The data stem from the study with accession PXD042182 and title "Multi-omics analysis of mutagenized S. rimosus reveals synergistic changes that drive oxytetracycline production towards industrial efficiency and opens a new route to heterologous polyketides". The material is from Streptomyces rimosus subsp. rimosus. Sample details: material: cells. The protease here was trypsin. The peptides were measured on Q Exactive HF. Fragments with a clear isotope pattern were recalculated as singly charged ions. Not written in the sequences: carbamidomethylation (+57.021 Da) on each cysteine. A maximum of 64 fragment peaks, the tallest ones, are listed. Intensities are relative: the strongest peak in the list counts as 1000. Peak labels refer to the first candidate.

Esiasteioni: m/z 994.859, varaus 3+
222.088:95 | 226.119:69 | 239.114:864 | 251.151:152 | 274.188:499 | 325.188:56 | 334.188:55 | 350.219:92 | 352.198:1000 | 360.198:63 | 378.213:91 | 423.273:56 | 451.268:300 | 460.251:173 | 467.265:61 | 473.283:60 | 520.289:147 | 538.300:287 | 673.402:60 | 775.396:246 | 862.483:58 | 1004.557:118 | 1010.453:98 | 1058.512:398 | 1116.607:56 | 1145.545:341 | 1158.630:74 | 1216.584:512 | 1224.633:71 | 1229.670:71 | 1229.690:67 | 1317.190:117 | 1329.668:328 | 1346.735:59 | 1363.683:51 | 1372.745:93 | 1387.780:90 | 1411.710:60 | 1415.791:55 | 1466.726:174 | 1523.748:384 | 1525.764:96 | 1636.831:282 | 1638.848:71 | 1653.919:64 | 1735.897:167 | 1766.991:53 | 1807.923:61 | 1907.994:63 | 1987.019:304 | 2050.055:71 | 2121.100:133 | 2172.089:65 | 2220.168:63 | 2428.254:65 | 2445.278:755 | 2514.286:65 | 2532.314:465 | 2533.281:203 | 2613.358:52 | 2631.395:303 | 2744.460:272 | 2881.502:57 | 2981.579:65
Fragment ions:
226.119 → internal-PQ
239.114 → b2+
251.151 → internal-HL
274.188 → y2+
325.188 → internal-PQV
334.188 → b3-H2O+
350.219 → internal-HLV
352.198 → b3+
423.273 → a4+
451.268 → b4+
460.251 → y4+
467.265 → b9++
520.289 → b5-H2O+
538.300 → b5+
775.396 → y7+
862.483 → b8+
1004.557 → b10+
1058.512 → y10+
1145.545 → y11+
1158.630 → b12-H2O+
1216.584 → y12+
1229.670 → b13-H2O+
1329.668 → y13+
1346.735 → b14+
1372.745 → y28++
1466.726 → y14+
1523.748 → y15+
1636.831 → y16+
1653.919 → b17+
1735.897 → y17+
1766.991 → b18+
1907.994 → y19+
2050.055 → y21+
2121.100 → y22+
2220.168 → y23+
2428.254 → y25-NH3+
2445.278 → y25+
2514.286 → y26-H2O+
2532.314 → y26+
2613.358 → y27-H2O+
2631.395 → y27+
2744.460 → y28+
2881.502 → y29+
First choice: THLVSPQVAAATAVLGHLASPADLSDADVR
P(correct): 0.99
PTMs: none; Formula: C129H212N38O43; Share of listed intensity explained: 83%; Bond coverage: 21 of 29